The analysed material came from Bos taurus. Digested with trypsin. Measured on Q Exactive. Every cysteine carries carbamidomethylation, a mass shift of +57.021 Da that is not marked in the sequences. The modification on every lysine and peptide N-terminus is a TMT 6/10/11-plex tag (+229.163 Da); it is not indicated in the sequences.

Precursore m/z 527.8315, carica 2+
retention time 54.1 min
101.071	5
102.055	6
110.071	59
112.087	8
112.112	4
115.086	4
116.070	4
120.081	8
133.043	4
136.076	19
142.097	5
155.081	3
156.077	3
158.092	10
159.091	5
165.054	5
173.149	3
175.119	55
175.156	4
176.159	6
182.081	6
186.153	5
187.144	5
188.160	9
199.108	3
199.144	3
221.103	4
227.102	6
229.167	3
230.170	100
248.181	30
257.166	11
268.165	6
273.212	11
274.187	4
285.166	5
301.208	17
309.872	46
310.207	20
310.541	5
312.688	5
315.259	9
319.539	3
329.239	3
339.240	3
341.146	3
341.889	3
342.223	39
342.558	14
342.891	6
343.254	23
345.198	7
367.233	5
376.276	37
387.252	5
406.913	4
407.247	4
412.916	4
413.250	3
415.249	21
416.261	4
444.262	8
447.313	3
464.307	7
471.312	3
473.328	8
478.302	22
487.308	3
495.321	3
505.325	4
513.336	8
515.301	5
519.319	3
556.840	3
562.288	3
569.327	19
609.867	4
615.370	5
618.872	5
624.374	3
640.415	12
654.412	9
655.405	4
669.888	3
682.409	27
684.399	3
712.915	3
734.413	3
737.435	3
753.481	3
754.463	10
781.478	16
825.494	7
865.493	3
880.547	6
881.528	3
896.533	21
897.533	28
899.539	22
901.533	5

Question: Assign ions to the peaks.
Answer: y1 +R = 175.119; y2 +V = 274.187; y6 = 640.415; y7 +N = 754.463; b1 +A = 301.208; b2 +N = 415.249; b4 +PG = 569.327; b5 +L = 682.409; b6 +V = 781.478; b7 +V = 880.547; y1-17 = 158.092; y7-17 = 737.435; a1 = 273.212; a2 = 387.252; a5 = 654.412; a6 = 753.481; precursor-17^2 = 519.319; int(PGL) = 268.165; int(PGLV) = 367.233; immonium R-17 = 112.087; cleaved tag = 230.170

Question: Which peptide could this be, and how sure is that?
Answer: ANPGLVVR (near certain)